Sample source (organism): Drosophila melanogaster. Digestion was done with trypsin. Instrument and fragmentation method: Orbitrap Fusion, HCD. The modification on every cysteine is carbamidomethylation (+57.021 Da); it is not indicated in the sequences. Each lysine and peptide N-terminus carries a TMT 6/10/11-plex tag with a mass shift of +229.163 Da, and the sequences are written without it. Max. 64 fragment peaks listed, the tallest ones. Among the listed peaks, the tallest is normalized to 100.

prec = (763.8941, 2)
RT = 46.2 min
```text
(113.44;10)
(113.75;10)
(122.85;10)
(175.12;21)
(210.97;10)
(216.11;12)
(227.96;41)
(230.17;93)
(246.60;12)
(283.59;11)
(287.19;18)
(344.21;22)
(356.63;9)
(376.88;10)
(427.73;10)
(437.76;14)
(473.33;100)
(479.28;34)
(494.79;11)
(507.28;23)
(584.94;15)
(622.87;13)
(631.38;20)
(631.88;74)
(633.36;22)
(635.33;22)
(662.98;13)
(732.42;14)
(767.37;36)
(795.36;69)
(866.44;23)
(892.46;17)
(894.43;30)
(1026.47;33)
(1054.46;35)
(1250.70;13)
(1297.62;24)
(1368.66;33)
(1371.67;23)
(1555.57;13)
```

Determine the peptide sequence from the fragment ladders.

For precursor m/z 763.8941 and charge 2+: neutral mass 1525.774 Da.

y ions: C-terminus first, starting mass water plus a proton (19.018):
y2 473.33: +454.31 = perhaps K(+229.16) + P (order unknown)
y3 633.36: +160.03 = C(+57.02)
y4 732.42: +99.06 = V
y5 892.46: +160.04 = C(+57.02)
Subtracting the last y ion from MH+: 634.32 = an open gap

b series | from N-terminus | start H+ (1.007):
b1 287.19: +286.18 = G with the terminal +229.16
b2 344.21: +57.02 = G
b3 507.28: +163.07 = Y
b4 635.33: +128.05 = Q
b5 795.36: +160.03 = C(+57.02)
b6 894.43: +99.07 = V
b7 1054.46: +160.03 = C(+57.02)
Final b -> MH+ less water: 454.31 = perhaps K(+229.16) + P (order unknown)

So far the sequence reads GGYQCVC(454.31 Da), with masses in place of the unread parts.

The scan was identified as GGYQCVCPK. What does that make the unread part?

The gap of 454.31 is PK(tmt), calculated 454.311.
The whole peptide comes to 1525.779 Da, against 1525.774 measured.

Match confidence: 99%
Explained peaks: 230.17 cleaved tag; 287.19 b1; 344.21 b2; 473.33 y2; 479.28 a3; 507.28 b3; 633.36 y3; 635.33 b4; 732.42 y4; 767.37 a5; 795.36 b5; 866.44 a6; 892.46 y5; 894.43 b6; 1026.47 a7; 1054.46 b7